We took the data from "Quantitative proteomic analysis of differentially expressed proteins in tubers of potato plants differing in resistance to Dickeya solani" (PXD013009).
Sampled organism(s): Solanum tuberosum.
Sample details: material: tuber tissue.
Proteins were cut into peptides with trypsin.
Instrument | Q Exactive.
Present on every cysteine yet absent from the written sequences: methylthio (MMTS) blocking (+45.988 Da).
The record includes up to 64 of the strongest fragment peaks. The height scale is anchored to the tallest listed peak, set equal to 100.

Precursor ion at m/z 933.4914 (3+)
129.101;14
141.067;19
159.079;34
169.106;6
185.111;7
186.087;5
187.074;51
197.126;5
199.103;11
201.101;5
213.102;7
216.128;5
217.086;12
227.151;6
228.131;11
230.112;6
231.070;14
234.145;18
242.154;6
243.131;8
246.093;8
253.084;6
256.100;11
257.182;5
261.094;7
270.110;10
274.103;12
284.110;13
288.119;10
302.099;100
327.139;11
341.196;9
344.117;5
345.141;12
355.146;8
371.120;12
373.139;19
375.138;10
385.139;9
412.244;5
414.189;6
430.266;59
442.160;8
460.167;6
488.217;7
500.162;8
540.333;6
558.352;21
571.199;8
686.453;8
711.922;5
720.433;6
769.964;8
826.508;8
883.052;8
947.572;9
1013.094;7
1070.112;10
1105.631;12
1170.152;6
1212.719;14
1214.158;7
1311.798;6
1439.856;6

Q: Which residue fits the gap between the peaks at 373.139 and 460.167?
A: The residue mass of serine (S) is 87.032, which matches the gap of 87.028.

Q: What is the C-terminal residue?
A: Lysine, written K.

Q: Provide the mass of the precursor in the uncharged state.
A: 2797.452 Da, the result of (m/z minus 1.00728) times 3.

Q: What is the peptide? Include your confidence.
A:
1. ADDASEANMELLVQVGENLLKKPVSK (99%)

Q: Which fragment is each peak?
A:
y1-H2O+: 129.10
internal AN: 186.09
b2+: 187.07
y2+: 234.15
internal EL: 243.13
internal ASE-H2O: 270.11
a3+: 274.10
internal ASE: 288.12
b3+: 302.10
a4+: 345.14
b4+: 373.14
y4+: 430.27
b5-H2O+: 442.16
b5+: 460.17
internal NMEL: 488.22
b6-H2O+: 571.20
y6+: 686.45
y13-NH3++: 711.92
y13++: 720.43
y14++: 769.96
y15++: 826.51
y16++: 883.05
y17++: 947.57
y18++: 1013.09
y19++: 1070.11
y20++: 1105.63
y21++: 1170.15
y11+: 1212.72
y12+: 1311.80
y13+: 1439.86

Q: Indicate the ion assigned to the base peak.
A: The signal at m/z 302.099 is annotated b3+: the first 3 residues (ADD), charge 1+.

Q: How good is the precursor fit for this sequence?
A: Theoretical m/z 933.4917; mass error -0.3 ppm.

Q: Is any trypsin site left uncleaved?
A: The chain stayed uncut after K21, which makes 1.

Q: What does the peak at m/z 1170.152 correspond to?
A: The peak at m/z 1170.152 is y21++: the last 21 residues (EANMELLVQVGENLLKKPVSK), charge 2+.